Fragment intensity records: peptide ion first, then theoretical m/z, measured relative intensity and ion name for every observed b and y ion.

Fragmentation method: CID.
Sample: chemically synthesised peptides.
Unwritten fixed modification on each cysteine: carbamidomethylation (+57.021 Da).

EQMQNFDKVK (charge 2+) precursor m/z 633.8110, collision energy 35
246.181 32 y2
258.108 18 b2
374.276 79 y3
389.149 9 b3
489.303 32 y4
505.260 100 y8^2+
517.208 12 b4
560.758 49 b9^2+
569.290 74 y9^2+
636.372 8 y5
750.414 53 y6
778.319 18 b6
878.473 46 y7
893.346 25 b7
1009.514 85 y8
1021.441 14 b8
1120.509 62 b9
1137.572 6 y9

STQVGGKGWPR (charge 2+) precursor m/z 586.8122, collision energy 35
175.119 2 y1
189.087 1 b2
272.172 22 y2
317.146 12 b3
322.187 1 y5^2+
329.680 1 b7^2+
350.698 1 y6^2+
379.209 2 y7^2+
416.214 10 b4
428.743 12 y8^2+
451.230 1 b9^2+
458.251 9 y3
473.235 2 b5
492.772 26 y9^2+
499.756 1 b10^2+
515.273 38 y4
530.257 2 b6
543.296 10 y10^2+
643.367 6 y5
658.352 3 b7
700.389 19 y6
715.373 4 b8
757.410 100 y7
856.479 42 y8
901.453 14 b9
984.537 7 y9
998.505 4 b10
1085.585 1 y10

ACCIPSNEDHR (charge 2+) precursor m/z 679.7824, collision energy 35
232.075 6 b2
312.178 8 y2
379.165 1 y6^2+
392.106 16 b3
427.205 1 y3
427.691 2 y7^2+
505.190 7 b4
556.247 3 y4
564.249 9 y9^2+
592.727 1 b10^2+
602.242 2 b5
644.264 4 y10^2+
689.275 1 b6
757.322 3 y6
803.317 1 b7
854.375 100 y7
967.459 8 y8
1047.387 4 b9
1127.490 12 y9
1184.446 5 b10

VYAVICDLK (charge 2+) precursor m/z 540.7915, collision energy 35
260.197 6 y2
263.139 31 b2
268.131 1 y4^2+
324.673 1 y5^2+
334.176 22 b3
375.224 4 y3
409.726 1 y7^2+
433.245 21 b4
491.257 4 y8^2+
535.254 10 y4
546.329 1 b5
648.339 46 y5
706.359 3 b6
747.407 28 y6
818.444 100 y7
821.386 6 b7
934.470 4 b8
981.507 3 y8

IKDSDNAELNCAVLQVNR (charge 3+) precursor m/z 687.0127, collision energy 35
242.186 2 b2
258.648 1 y4^2+
289.162 10 y2
315.190 5 y5^2+
337.161 1 b6^2+
357.213 1 b3
364.724 4 y6^2+
388.230 30 y3
400.243 1 y7^2+
437.201 2 b8^2+
444.245 1 b4
480.258 5 y8^2+
493.743 1 b9^2+
516.289 52 y4
537.280 10 y9^2+
550.765 6 b10^2+
559.272 7 b5
593.822 9 y10^2+
629.373 100 y5
630.780 39 b11^2+
658.343 11 y11^2+
666.298 35 b12^2+
673.315 4 b6
693.862 2 y12^2+
715.833 65 b13^2+
728.441 47 y6
744.352 7 b7
750.883 3 y13^2+
772.375 34 b14^2+
799.478 32 y7
808.396 1 y14^2+
851.912 2 y15^2+
873.395 14 b8
885.938 32 b16^2+
909.426 2 y16^2+
942.960 17 b17^2+
959.509 9 y8
973.473 1 y17^2+
986.479 11 b9
1073.552 3 y9
1100.522 7 b10
1186.636 2 y10
1315.679 1 y11
1331.590 5 b12
1430.658 3 b13
1543.742 1 b14

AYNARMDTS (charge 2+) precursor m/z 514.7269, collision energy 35
207.098 38 y2
235.108 22 b2
305.137 1 y5^2+
322.124 1 y3
349.151 7 b3
354.168 1 b6^2+
397.677 5 y7^2+
411.682 4 b7^2+
420.188 5 b4
453.165 57 y4
462.206 100 b8^2+
479.208 10 y8^2+
576.289 15 b5
609.266 13 y5
680.303 19 y6
707.329 9 b6
794.346 67 y7
822.356 25 b7
923.404 12 b8
957.409 1 y8

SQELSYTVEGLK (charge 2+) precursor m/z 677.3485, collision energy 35
216.098 65 b2
260.197 4 y2
317.218 30 y3
345.140 70 b3
405.224 2 y7^2+
446.261 42 y4
458.225 65 b4
505.282 3 y9^2+
545.257 63 b5
545.329 63 y5
646.377 65 y6
708.320 10 b6
809.368 62 b7
809.440 62 y7
896.472 100 y8
908.436 7 b8
1009.556 44 y9
1037.479 10 b9
1094.500 5 b10
1138.599 37 y10
1207.584 6 b11

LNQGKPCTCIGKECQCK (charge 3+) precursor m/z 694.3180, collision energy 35
218.105 1 y3^2+
228.134 3 b2
271.158 1 b5^2+
298.120 1 y4^2+
307.143 2 y2
356.193 3 b3
413.214 2 b4
426.689 1 y6^2+
435.202 1 y3
450.224 1 b8^2+
455.199 4 y7^2+
511.742 1 y8^2+
530.239 1 b9^2+
541.309 3 b5
591.757 1 y9^2+
595.233 5 y4
615.292 1 b11^2+
638.362 1 b6
642.281 2 y10^2+
679.339 2 b12^2+
722.296 2 y11^2+
724.275 8 y5
743.861 4 b13^2+
770.822 100 y12^2+
798.393 1 b7
823.876 1 b14^2+
834.870 7 y13^2+
852.370 3 y6
863.381 44 y14^2+
887.905 3 b15^2+
899.440 1 b8
909.392 15 y7
927.410 14 y15^2+
967.921 5 b16^2+
984.431 5 y16^2+
1022.476 3 y8
1059.471 2 b9
1172.555 2 b10
1182.506 1 y9
1229.577 1 b11
1283.554 1 y10
1357.672 1 b12
1486.714 1 b13
1540.637 1 y12

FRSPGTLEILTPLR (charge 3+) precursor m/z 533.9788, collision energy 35
175.119 1 y1
193.132 1 y3^2+
196.108 1 b3^2+
243.655 3 y4^2+
273.145 1 b5^2+
288.203 1 y2
300.197 2 y5^2+
304.177 1 b2
323.669 1 b6^2+
356.739 8 y6^2+
380.211 12 b7^2+
385.256 35 y3
391.209 1 b3
421.261 7 y7^2+
444.732 30 b8^2+
477.803 3 y8^2+
486.303 100 y4
488.262 4 b4
501.274 70 b9^2+
528.327 3 y9^2+
545.283 1 b5
557.816 84 b10^2+
599.388 65 y5
605.364 1 y11^2+
608.340 49 b11^2+
646.331 5 b6
648.880 1 y12^2+
656.867 1 b12^2+
712.472 14 y6
713.409 6 b13^2+
759.415 10 b7
841.514 5 y7
888.457 21 b8
954.598 1 y8
1001.541 6 b9
1112.667 1 y10
1114.625 1 b10
1209.720 1 y11
1215.673 1 b11
1296.752 1 y12

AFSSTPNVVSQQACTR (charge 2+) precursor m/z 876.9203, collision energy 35
276.167 2 y2
306.145 2 b3
393.177 1 b4
436.197 10 y3
475.230 1 y8^2+
494.225 6 b5
507.234 11 y4
524.764 1 y9^2+
581.785 1 y10^2+
591.277 1 b6
630.312 25 y11^2+
635.293 14 y5
680.836 7 y12^2+
705.320 1 b7
724.352 7 y13^2+
763.352 9 y6
767.868 23 y14^2+
804.389 9 b8
841.402 2 y15^2+
850.384 65 y7
903.457 10 b9
949.452 41 y8
990.489 2 b10
1048.520 6 y9
1118.548 5 b11
1162.563 3 y10
1246.606 5 b12
1259.616 100 y11
1317.643 7 b13
1360.664 6 y12
1447.696 2 y13
1477.674 3 b14
1534.728 1 y14
1578.722 2 b15

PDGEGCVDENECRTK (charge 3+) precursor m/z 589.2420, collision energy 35
213.087 6 b2
248.160 1 y2
270.108 1 b3
282.650 2 y4^2+
347.171 1 y5^2+
399.151 4 b4
404.193 8 y6^2+
404.262 8 y3
456.173 1 b5
468.714 19 y7^2+
526.227 4 y8^2+
564.292 4 y4
575.761 3 y9^2+
616.203 3 b6
655.777 5 y10^2+
684.288 39 y11^2+
693.335 2 y5
715.272 2 b7
748.809 7 y12^2+
759.783 3 b13^2+
777.320 100 y13^2+
807.378 3 y6
810.307 2 b14^2+
830.299 7 b8
834.833 75 y14^2+
936.420 3 y7
959.341 1 b9
1051.447 2 y8
1073.384 1 b10
1150.516 1 y9
1202.427 1 b11
1310.546 1 y10
1496.610 1 y12